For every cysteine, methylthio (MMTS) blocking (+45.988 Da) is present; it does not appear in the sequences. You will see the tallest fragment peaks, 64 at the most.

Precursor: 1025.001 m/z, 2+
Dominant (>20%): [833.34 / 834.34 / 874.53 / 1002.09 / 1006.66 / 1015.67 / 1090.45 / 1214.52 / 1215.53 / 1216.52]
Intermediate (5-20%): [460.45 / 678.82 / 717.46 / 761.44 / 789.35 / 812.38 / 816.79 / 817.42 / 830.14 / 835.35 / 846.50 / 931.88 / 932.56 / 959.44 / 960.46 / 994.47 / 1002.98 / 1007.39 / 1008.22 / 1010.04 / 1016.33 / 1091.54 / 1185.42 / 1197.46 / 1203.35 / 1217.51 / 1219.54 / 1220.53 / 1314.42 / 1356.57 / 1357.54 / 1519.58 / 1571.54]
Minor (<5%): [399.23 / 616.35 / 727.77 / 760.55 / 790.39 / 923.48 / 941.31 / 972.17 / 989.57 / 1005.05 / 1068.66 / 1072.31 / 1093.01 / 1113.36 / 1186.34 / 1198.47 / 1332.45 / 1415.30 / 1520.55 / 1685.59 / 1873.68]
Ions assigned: {"b4-H2O": 399.23, "y4": 460.45, "y6": 616.35, "y12^2": 678.82, "y7": 717.46, "y13^2": 760.55, "b7-H2O": 812.38, "y14^2": 816.79, "b7": 830.14, "y8": 846.50, "y15^2": 874.53, "y16^2": 931.88, "b8-H2O": 941.31, "y9 or b8": 959.44, "p-H2O^2": 1015.67, "b9-H2O": 1072.31, "b9 or y10": 1090.45, "b10-H2O": 1185.42, "b10": 1203.35, "y11": 1219.54, "y11+i": 1220.53, "b11-H2O": 1314.42, "b11": 1332.45, "y12": 1356.57, "y12+i": 1357.54, "y13": 1519.58, "y13+i": 1520.55, "b14-H2O": 1571.54, "b15-NH3": 1685.59}
Top candidate: EGN(+0.98)DLYHEMIETGVISLK (98%)
Monoisotopic mass: 2047.9772 Da
Share of listed intensity explained: 37%
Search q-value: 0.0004
Neutral mass: 2047.987 Da
Order taken from the database: E1-G2, E8-I10, G13-V14, I15-K18

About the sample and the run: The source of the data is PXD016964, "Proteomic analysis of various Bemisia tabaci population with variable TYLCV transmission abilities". The sample material stems from Bemisia tabaci. Recorded for this sample: material: whole adult insects; medium: cotton seedlings. Proteins were proteolysed with trypsin. Acquisition instrument: LTQ Orbitrap Velos. Fragment tolerance: 0.5 m/z.